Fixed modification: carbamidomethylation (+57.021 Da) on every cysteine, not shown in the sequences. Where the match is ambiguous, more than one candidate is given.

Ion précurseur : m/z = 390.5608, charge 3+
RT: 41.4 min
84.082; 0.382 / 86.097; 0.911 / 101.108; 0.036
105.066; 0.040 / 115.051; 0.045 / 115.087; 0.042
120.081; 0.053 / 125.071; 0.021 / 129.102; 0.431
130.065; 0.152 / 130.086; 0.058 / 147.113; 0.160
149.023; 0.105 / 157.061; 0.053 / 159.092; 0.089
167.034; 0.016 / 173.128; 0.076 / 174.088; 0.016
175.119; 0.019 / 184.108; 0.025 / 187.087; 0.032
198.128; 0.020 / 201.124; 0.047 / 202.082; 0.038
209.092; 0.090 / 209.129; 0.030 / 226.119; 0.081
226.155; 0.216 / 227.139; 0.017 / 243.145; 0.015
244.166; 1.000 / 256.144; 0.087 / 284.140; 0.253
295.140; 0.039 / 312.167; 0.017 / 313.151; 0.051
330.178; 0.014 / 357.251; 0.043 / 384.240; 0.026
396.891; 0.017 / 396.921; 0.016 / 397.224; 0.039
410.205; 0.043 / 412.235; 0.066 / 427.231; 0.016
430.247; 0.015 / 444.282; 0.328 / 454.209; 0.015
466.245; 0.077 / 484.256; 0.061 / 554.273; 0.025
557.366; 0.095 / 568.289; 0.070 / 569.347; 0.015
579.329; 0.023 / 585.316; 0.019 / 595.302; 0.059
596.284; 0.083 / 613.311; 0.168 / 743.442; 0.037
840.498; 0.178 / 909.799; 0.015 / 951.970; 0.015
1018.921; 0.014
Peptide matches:
* SNKPWISLPK (prob. 99%)
PTMs: none; Chemical formula: C55H88N14O14; Theoretical neutral mass: 1168.6604 Da; Intensity explained: 81%; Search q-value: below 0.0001; Source protein: 40S ribosomal protein S4 (G4VS96); Position in protein: 232-241; Species: Schistosoma mansoni; Observed mass: 1168.661 Da; Stretches of unproven order: S1-N2
Peaks accounted for:
84.08,imm(K-NH3)
86.10,imm(L/I)
101.11,imm(K)
129.10,y1-H2O
130.09,y1-NH3
147.11,y1
159.09,imm(W)
173.13,internal IS-CO
174.09,a2
201.12,internal IS
202.08,b2
226.16,y2-H2O
227.14,y2-NH3
243.15,internal NK
244.17,y2
256.14,internal PW-CO
284.14,internal PW
312.17,b3-H2O
313.15,b3-NH3
330.18,b3
357.25,y3
397.22,internal PWI
410.21,b4-NH3
412.24,internal KPW
427.23,b4
444.28,y4
484.26,internal PWIS
557.37,y5
585.32,a5
595.30,b5-H2O
596.28,b5-NH3
613.31,b5
743.44,y6
840.50,y7

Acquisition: Taxonomy: Schistosoma mansoni. Conditions of this sample: material: esophageal fragment; time: adult, 45 days after mouse infection. Protease for the digest: trypsin.